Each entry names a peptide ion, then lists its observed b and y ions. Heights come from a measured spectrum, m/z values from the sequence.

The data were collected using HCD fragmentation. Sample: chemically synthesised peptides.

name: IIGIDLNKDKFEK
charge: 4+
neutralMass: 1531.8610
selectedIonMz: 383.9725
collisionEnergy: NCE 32
mz_array: [147.113, 227.175, 276.155, 284.197, 397.724, 417.231, 423.224, 436.238, 454.745, 511.287, 512.308, 551.319, 568.801, 625.343, 653.854, 666.346, 794.441, 908.484, 1021.568, 1136.595]
intensity_array: [53, 16, 23, 6, 7, 4, 33, 2, 33, 34, 8, 32, 100, 6, 43, 47, 32, 46, 9, 14]
ion: ["y1", "b2", "y2", "b3", "y6^2+", "y10^3+", "y3", "y11^3+", "y7^2+", "y8^2+", "b5", "y4", "y9^2+", "y10^2+", "y11^2+", "y5", "y6", "y7", "y8", "y9"]

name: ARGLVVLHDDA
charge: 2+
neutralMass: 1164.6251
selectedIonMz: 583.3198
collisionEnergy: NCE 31
mz_array: [205.082, 228.146, 320.109, 355.240, 398.251, 423.769, 457.168, 481.283, 497.319, 538.796, 547.801, 570.252, 596.388, 669.320, 709.472, 768.389, 846.531, 938.494]
intensity_array: [2, 4, 3, 2, 2, 39, 42, 65, 14, 79, 15, 15, 36, 5, 100, 2, 7, 3]
ion: ["y2", "b2", "y3", "b7^2+", "b4", "b8^2+", "y4", "b9^2+", "b5", "b10^2+", "y10^2+", "y5", "b6", "y6", "b7", "y7", "b8", "y9"]

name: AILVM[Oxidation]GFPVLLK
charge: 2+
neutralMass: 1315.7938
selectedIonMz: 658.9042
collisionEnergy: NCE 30
mz_array: [147.113, 185.128, 260.197, 298.213, 373.281, 397.281, 460.767, 510.302, 544.316, 566.844, 569.402, 716.471, 748.406, 773.492, 920.527, 1019.596, 1132.680]
intensity_array: [12, 76, 13, 88, 14, 16, 26, 43, 4, 21, 49, 10, 4, 85, 100, 49, 25]
ion: ["y1", "b2", "y2", "b3", "y3", "b4", "y8^2+", "y9^2+", "b5", "y10^2+", "y5", "y6", "b7", "y7", "y8", "y9", "y10"]

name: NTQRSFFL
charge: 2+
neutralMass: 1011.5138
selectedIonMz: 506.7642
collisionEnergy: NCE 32
mz_array: [132.102, 216.098, 279.170, 294.148, 367.683, 500.258, 587.290, 669.372, 734.358, 797.430, 881.426, 898.478]
intensity_array: [44, 9, 45, 3, 2, 11, 16, 19, 100, 53, 46, 14]
ion: ["y1", "b2", "y2", "b5^2+", "b6^2+", "b4", "b5", "y5", "b6", "y6", "b7", "y7"]